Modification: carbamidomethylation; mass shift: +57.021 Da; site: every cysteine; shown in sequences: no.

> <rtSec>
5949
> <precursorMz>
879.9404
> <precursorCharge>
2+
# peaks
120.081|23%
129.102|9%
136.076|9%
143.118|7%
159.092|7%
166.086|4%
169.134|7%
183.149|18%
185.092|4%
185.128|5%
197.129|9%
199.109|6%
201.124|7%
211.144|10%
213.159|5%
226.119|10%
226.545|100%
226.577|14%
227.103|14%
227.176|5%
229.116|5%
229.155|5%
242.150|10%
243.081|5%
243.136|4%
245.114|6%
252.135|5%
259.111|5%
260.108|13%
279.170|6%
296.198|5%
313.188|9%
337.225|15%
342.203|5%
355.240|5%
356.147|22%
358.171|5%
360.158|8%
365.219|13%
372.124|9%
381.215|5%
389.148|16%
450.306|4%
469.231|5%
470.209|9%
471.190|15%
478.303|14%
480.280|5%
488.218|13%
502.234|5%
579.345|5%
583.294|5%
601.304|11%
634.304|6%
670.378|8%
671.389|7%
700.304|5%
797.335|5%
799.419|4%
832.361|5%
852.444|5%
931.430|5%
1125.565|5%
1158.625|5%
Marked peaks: y1 +F = 166.086, y2 +L = 279.170, y5 +PEE = 634.304, b2 +AI = 185.128, b3 +Q = 313.188, b10 = 852.444, b12 +CL = 1125.565, imm. F = 120.081
Call: AIQIGGPSGACLPEELF, probability 80%; alternatively anything else, probability 20%

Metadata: Source species: Fervidobacterium changbaicum. Conditions of this sample: strain: CBS-1; genome: CP026721. Proteins were cut into peptides with trypsin. Acquisition instrument: Orbitrap Exploris 480.